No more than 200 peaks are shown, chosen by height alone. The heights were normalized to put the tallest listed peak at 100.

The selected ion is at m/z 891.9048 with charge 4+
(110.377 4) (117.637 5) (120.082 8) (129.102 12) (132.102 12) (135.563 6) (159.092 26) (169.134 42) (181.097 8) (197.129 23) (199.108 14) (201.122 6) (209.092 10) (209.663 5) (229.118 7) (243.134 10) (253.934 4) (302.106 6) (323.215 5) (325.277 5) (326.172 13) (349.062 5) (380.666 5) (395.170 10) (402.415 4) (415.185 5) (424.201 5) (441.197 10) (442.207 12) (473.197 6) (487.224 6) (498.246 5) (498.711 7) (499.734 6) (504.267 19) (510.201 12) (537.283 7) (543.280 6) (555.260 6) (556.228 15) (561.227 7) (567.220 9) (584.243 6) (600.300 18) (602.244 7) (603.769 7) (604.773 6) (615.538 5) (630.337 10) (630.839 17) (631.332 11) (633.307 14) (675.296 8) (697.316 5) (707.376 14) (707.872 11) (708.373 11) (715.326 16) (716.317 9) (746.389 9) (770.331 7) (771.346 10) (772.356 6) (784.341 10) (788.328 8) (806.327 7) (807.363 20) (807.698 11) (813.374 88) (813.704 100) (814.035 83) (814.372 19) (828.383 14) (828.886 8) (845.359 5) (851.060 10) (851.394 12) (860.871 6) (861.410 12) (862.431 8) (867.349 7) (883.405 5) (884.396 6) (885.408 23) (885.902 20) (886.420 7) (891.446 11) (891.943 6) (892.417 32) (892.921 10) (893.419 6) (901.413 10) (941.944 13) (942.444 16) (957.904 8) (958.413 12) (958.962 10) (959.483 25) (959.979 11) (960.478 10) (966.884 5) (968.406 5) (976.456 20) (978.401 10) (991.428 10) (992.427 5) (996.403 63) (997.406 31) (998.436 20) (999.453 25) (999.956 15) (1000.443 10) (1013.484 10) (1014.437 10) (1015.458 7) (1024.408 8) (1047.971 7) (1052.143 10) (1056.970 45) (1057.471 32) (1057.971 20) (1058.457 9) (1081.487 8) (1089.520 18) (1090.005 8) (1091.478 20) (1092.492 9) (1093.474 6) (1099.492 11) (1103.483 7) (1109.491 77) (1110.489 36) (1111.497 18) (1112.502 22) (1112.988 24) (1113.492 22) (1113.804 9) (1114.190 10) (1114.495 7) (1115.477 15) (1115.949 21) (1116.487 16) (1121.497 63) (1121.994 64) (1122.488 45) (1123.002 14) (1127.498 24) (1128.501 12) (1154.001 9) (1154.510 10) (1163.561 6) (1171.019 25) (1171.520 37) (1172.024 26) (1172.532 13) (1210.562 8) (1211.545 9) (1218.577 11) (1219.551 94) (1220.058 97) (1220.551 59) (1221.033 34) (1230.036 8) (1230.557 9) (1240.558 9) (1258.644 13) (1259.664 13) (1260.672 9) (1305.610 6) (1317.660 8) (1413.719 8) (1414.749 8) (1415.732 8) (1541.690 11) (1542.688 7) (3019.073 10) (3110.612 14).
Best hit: EPWDGKDGELPVEDDIDLSDVELDDLEKDEL + a sodium ion in place of a proton (+21.982 Da) (site open)
P(correct): 90%
Competing matches: nothing close
From protein: Protein disulfide-isomerase A6 (Pdia6, Q922R8)
Residues: 410-440
Precursor neutral mass: 3563.590 Da
Matched peaks: 132.102 = y_1; 159.092 = imm W; 169.134 = int. PV-CO; 197.129 = int. PV; 199.108 = a_2; 201.122 = int. LS; 209.092 = b_2-H2O; 229.118 = int. VE; 243.134 = y_2-H2O; 326.172 = int. PVE; 395.170 = b_3-H2O; 415.185 = int. DGEL; 441.197 = int. PVED; 498.711 = b_9-H2O++; 504.267 = y_4; 510.201 = b_4-H2O; 555.260 = b_10-H2O++; 556.228 = int. PVEDD; 567.220 = b_5-H2O; 603.769 = b_11-H2O++; 633.307 = y_5; 746.389 = y_6; 771.346 = y_13++; 784.341 = b_14++; 861.410 = y_7; 867.349 = b_8-H2O; 885.408 = y_15++; 885.902 = y_15++ iso1; 941.944 = y_16++; 942.444 = y_16++ iso1; 976.456 = y_8; 996.403 = b_9-H2O; 997.406 = b_9-H2O iso1; 999.453 = y_17++; 999.956 = y_17++ iso1; 1014.437 = b_9; 1047.971 = y_18-H2O++; 1056.970 = y_18++; 1057.471 = y_18++ iso1; 1057.971 = y_18++ iso2; 1089.520 = y_9; 1109.491 = b_10-H2O; 1110.489 = b_10-H2O iso1; 1111.497 = b_10-H2O iso2; 1112.502 = y_19-H2O++; 1112.988 = y_19-NH3++; 1113.492 = y_19-NH3++ iso1; 1115.477 = b_20-H2O++; 1115.949 = b_20-NH3++; 1121.497 = y_19++; 1121.994 = y_19++ iso1; 1122.488 = y_19++ iso2; 1127.498 = b_10; 1128.501 = b_10 iso1; 1171.019 = y_20++; 1171.520 = y_20++ iso1; 1172.024 = y_20++ iso2; 1172.532 = y_20++ iso3; 1210.562 = y_21-H2O++; 1218.577 = y_10; 1219.551 = y_21++; 1220.058 = y_21++ iso1; 1220.551 = y_21++ iso2; 1230.036 = b_22-NH3++; 1305.610 = b_12-H2O; 1317.660 = y_11; 1541.690 = y_13; 1542.688 = y_13 iso1

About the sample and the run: The origin of the sample is Mus musculus. Recorded for this sample: material: primary myoblasts; genotype: floxed control (Tnf flox); time: 2 days differentiation; extract: cytoplasmic protein fraction. The peptides come from proteins digested with trypsin. The fragmentation method was HCD, and the measurements were made on Orbitrap Exploris 480.